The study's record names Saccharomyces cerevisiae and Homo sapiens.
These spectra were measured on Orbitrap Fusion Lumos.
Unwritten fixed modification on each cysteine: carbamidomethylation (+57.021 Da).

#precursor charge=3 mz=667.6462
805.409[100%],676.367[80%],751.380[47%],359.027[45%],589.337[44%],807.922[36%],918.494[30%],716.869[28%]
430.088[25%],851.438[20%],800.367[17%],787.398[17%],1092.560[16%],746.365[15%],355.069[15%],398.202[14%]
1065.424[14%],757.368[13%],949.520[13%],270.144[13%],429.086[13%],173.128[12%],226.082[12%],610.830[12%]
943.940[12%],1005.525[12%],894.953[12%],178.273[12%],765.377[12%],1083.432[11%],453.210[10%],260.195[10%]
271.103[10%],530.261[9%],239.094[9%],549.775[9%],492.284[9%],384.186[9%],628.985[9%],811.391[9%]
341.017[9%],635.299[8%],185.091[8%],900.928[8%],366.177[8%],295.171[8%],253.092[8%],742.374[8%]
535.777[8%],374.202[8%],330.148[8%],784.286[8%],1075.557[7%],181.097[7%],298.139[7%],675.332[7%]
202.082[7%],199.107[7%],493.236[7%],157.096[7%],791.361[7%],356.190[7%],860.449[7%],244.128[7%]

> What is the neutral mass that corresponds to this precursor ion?
(m/z − 1.00728) × 3 = 1999.917 Da.

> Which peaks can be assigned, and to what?
y2 +LK = 260.20, y4 +TM = 492.28, y5 +P = 589.34, y5++ = 295.17, y6 +S = 676.37, y7 +E = 805.41, y8 +L = 918.49, y9 +S = 1005.53, y10 +S = 1092.56, y11++ +K = 610.83, y13++ +PD = 716.87, y14++ +S(+79.97) = 800.37, y17++ +SSL = 943.94, b3 +GGS = 202.08, b11 = 1083.43, y7-H2O = 787.40, y14-H3PO4++ = 751.38, y14-H2O++ = 791.36, y15-H3PO4++ = 807.92, y16-H3PO4++ = 851.44, y17-H3PO4++ = 894.95, b4-H2O = 271.10, b5-H2O = 384.19, b9-H3PO4 = 811.39, b11-H2O = 1065.42, b11-H3PO4++ = 493.24, b12-H3PO4++ = 549.78, int SP-CO = 157.10, int PT-H2O = 181.10, int SP = 185.09, int PT = 199.11, int DK = 244.13, int PTM = 330.15

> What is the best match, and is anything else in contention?
GGSSLS(+79.97)PDKSSLESPTMLK
Match confidence: almost certain
Close rivals: -